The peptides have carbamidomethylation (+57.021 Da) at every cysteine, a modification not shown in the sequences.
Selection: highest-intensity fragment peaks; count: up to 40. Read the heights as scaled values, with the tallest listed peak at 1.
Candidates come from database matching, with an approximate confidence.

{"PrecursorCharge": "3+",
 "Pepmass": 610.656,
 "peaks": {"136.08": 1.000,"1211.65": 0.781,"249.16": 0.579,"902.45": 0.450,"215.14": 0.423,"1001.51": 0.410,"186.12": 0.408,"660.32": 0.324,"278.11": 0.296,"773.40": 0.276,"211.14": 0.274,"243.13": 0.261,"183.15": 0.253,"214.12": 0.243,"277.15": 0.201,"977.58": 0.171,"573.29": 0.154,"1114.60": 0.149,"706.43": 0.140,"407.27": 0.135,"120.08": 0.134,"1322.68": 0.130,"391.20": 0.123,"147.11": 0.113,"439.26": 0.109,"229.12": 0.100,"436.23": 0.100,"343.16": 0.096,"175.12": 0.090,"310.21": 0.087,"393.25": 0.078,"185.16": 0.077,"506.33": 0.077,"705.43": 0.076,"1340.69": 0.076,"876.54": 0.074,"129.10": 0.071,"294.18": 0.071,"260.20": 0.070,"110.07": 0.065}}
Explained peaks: 175.12 (y1 +R), 436.23 (y3 +FN), 573.29 (y4 +H), 660.32 (y5 +S), 773.40 (y6 +I), 902.45 (y7 +E), 1001.51 (y8 +V), 1114.60 (y9 +L), 1211.65 (y10 +P), 1340.69 (y11 +E), 277.15 (b2 +IY), 391.20 (b3 +N), 1322.68 (y11-H2O), 249.16 (a2), 183.15 (internal PL-CO), 186.12 (internal NV-CO), 211.14 (internal PL), 214.12 (internal NV), 215.14 (internal EI-CO), 229.12 (internal VE), 243.13 (internal EI), 278.11 (internal YN), 310.21 (internal PLV), 343.16 (internal NVE), 439.26 (internal VEPL), 110.07 (imm(H)), 120.08 (imm(F)), 136.08 (imm(Y))
Call: IYNVEPLVEISHFNR, probability 0.99
PTMs: none | Calculated mass: 1828.9472 Da | Explained intensity: 87% | Bond coverage: 12 of 14 | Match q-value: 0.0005 | Source protein: SFRICE_008414 (LOC118271079, A0A2H1VAV9) | Residues: 34-48 | Taxon: Spodoptera frugiperda

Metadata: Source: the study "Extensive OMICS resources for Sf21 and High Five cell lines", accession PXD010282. Species in the dataset: Spodoptera frugiperda and Trichoplusia ni. Conditions of this sample: strain: Sf21; material: cells; extract: tryptic peptides, high pH reversed-phase prefractionated; method: MaxQuant Andromeda peak list, HCD FTMS. Proteins were cut into peptides with trypsin. The software merged each recognised isotope cluster into one peak at charge 1.